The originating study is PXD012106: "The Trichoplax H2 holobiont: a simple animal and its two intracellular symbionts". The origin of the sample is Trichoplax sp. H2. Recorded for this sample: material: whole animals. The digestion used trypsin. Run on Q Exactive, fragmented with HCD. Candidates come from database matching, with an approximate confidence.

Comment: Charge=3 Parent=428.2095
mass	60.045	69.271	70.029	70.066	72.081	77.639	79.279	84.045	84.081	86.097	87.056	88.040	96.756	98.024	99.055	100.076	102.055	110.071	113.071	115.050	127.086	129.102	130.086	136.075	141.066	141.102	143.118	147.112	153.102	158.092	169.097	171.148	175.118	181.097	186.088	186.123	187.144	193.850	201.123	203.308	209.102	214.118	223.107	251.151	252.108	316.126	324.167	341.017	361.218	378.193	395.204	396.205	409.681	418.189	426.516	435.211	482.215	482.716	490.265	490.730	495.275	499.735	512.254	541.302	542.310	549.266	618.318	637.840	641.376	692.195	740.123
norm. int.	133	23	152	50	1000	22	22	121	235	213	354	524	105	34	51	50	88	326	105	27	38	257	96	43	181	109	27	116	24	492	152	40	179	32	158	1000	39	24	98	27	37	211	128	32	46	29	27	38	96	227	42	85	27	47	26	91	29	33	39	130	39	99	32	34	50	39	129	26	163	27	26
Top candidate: NAVENHGAESVR
Confidence in the match: 99%
Molecular formula: C51H83N19O20
Mass error: +0.4 ppm
Matched intensity: 42%
Observed mass: 1281.607 Da
Residues whose order the peaks leave open: N1-A2, G7-A8, S10-V11
Identified fragments:
| m/z | ion |
|---|---|
| 175.118 | y1 |
| 361.218 | y3 |
| 490.265 | y4 |
| 618.318 | y6 |
| 378.193 | y7^2 |
| 435.211 | y8^2 |
| 499.735 | y9^2 |
| 549.266 | y10^2 |
| 186.088 | b2 |
| 490.730 | y9-18^2 |
| 87.056 | a1 |
| 158.092 | a2 |
| 60.045 | S immonium |
| 72.081 | V immonium |
| 84.045 | E-18 immonium |
| 102.055 | E immonium |
| 110.071 | H immonium |